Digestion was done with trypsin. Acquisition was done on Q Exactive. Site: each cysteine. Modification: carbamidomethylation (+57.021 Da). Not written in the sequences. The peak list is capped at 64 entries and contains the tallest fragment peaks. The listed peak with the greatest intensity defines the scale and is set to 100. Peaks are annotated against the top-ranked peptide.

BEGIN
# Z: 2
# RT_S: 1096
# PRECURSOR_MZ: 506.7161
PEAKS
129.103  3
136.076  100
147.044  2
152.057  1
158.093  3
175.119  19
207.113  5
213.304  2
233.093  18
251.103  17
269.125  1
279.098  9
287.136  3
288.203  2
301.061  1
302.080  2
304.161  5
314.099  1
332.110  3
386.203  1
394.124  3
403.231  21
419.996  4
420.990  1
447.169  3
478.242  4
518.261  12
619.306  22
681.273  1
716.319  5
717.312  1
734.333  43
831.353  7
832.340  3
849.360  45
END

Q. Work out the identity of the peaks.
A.
y1: 175.119
y2: 304.161
y3: 403.231
y4: 518.261
y5: 619.306
y6: 734.333
y7: 849.360
b2: 279.098
b3: 394.124
y1-NH3: 158.093
y2-NH3: 287.136
y3-NH3: 386.203
y6-H2O: 716.319
y6-NH3: 717.312
y7-H2O: 831.353
y7-NH3: 832.340
a2: 251.103
internal-DDT-H2O: 314.099
internal-DDT: 332.110
Imm-Y: 136.076

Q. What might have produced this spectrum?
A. YDDTDVER
Probability correct: 0.99

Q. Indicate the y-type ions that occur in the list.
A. y1, y2, y3, y4, y5, y6 and y7.

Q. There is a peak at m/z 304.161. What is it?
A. m/z 304.161 = y2; the last 2 residues (ER), charge 1+.

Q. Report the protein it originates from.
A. Glutamate--tRNA ligase 1 (gltX1, Q57DB3), residues 41 to 48.